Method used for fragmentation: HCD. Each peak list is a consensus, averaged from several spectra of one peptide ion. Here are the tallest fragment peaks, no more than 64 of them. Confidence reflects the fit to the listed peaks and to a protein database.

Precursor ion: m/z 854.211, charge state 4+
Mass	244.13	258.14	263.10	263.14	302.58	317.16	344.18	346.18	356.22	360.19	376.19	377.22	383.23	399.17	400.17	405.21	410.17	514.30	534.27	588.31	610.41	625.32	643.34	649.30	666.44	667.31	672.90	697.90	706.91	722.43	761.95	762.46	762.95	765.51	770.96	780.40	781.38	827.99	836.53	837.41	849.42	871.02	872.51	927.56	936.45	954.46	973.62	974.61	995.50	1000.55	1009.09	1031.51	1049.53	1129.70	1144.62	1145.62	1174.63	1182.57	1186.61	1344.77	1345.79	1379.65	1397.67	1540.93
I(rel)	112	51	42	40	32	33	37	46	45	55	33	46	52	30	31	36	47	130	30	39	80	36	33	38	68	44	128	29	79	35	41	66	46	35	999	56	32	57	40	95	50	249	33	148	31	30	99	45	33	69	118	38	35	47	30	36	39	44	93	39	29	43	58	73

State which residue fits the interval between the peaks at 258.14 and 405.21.
The gap comes to 147.07. The residue that fits is phenylalanine (F), residue mass 147.07.

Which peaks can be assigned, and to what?
y_5 = 666.44; y_6 = 765.51; y_7 = 836.53; y_8 = 973.62; y_10 = 1129.70; y_12 = 1344.77; y_12^2 = 672.90; y_13^2 = 722.43; y_14 = 1540.93; y_14^2 = 770.96; y_14^3 = 514.30; y_16^2 = 871.02; y_17^2 = 927.56; y_18^2 = 1009.09; b_3 = 258.14; b_4 = 405.21; b_6 = 667.31; b_7 = 780.40; b_9 = 954.46; b_11 = 1182.57; b_13 = 1397.67; y_14-H2O^2 = 761.95; y_14-NH3^2 = 762.46; y_18-NH3^2 = 1000.55; b_5-H2O = 534.27; b_6-H2O = 649.30; b_8-H2O = 849.42; b_9-H2O = 936.45; b_10-H2O = 1049.53; b_13-H2O = 1379.65; a_4 = 377.22; int. FD = 263.10; int. FDL = 376.19; int. FFD = 410.17; y_8 M+1 = 974.61; y_12 M+1 = 1345.79

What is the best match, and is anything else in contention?
SLGFFDLSSIDSQYLSIPVSQGVHAVHLLRK
Estimated confidence: 0.99

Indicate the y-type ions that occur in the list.
y5, y6, y7, y8, y10, y12, y13, y14, y16, y17 and y18.

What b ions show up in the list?
b3, b4, b6, b7, b9, b11 and b13.

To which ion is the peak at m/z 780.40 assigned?
m/z 780.40 is labelled b_7, which refers to the first 7 residues (SLGFFDL), charge 1+.